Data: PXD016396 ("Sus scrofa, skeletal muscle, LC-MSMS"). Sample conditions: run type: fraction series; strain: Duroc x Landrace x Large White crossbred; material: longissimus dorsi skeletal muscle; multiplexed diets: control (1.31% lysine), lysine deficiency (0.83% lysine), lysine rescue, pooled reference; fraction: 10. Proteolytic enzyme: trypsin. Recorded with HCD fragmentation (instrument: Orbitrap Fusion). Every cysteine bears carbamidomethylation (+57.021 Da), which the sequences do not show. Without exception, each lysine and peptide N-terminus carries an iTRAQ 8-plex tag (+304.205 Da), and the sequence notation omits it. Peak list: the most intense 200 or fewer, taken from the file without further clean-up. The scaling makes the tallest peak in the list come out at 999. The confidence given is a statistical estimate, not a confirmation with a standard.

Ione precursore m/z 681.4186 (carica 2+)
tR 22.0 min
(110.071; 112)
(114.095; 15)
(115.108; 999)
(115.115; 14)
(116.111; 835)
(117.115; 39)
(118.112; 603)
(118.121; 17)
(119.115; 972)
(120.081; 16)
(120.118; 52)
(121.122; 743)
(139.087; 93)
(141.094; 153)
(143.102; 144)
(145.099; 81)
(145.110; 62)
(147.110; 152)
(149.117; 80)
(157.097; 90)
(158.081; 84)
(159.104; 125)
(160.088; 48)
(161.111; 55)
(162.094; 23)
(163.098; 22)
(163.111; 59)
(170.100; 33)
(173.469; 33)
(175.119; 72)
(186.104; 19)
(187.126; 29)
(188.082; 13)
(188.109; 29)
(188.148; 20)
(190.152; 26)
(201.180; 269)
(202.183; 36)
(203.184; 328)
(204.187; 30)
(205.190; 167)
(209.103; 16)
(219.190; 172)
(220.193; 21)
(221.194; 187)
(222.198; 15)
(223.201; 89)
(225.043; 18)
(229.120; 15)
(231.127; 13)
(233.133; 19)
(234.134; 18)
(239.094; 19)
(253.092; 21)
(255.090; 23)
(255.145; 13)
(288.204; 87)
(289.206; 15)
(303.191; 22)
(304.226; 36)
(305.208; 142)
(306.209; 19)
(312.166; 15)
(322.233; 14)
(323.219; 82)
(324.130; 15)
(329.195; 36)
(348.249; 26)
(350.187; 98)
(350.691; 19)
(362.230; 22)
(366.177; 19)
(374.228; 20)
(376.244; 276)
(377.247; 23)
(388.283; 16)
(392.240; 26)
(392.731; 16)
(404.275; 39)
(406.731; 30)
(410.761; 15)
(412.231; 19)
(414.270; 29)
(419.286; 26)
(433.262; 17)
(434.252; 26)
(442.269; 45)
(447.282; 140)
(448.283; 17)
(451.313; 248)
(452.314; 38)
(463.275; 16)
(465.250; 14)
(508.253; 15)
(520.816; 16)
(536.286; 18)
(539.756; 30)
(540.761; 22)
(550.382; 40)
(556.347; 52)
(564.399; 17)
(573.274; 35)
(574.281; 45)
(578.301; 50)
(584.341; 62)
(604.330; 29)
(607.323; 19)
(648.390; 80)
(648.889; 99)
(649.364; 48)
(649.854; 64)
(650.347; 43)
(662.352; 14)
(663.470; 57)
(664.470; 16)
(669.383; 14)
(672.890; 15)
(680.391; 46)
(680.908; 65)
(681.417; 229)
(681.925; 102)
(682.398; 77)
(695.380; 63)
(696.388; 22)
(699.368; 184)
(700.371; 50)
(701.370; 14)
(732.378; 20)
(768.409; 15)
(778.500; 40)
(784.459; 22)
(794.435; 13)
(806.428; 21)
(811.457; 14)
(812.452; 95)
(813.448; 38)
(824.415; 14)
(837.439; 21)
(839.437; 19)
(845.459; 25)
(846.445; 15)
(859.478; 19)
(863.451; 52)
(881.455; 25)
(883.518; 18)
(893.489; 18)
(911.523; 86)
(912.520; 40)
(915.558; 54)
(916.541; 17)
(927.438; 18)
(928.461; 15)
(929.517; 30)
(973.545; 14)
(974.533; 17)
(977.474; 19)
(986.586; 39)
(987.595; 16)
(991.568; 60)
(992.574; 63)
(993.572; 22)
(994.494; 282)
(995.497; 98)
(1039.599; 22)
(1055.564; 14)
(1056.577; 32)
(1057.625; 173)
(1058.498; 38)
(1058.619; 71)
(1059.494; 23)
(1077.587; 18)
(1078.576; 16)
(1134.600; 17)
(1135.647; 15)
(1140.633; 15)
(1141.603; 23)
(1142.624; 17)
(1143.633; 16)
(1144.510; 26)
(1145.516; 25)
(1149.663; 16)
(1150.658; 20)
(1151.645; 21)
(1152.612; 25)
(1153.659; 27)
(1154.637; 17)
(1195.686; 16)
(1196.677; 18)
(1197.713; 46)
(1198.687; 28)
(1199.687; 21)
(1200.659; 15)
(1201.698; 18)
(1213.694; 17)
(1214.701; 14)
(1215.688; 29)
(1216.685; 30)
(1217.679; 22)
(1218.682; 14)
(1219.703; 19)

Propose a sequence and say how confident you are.
AAHN(deam)LVK
Conf.: almost certain

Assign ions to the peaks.
y1 at 451.313, y2 at 550.382, y3 at 663.470, y4 at 778.500, y5 at 915.558, y6 at 986.586, b1 at 376.244, b2 at 447.282, b3 at 584.341, b4 at 699.368, b4++ at 350.187, b5 at 812.452, b5++ at 406.731, b6 at 911.523, b5-H2O at 794.435, a1 at 348.249, a2 at 419.286, a3 at 556.347, a5 at 784.459, a6 at 883.518, prec++ at 681.417, internal AHN(deam) at 324.130, internal HN(deam)L at 366.177, imm. H at 110.071, cleaved tag at 305.208, tag reporter at 115.108, tag reporter at 115.115, tag reporter at 116.111, tag reporter at 117.115, tag reporter at 118.112, tag reporter at 118.121, tag reporter at 119.115, tag reporter at 120.118, tag reporter at 121.122, cleaved tag isotope at 306.209, b4++ isotope at 350.691, b1 isotope at 377.247, b2 isotope at 448.283, y1 isotope at 452.314, y3 isotope at 664.470, prec++ isotope at 681.925, b4 isotope at 700.371, b4 2nd isotope at 701.370, b5 isotope at 813.448, b6 isotope at 912.520, y6 isotope at 987.595

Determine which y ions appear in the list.
y1, y2, y3, y4, y5 and y6.

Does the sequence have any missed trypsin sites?
No missed sites.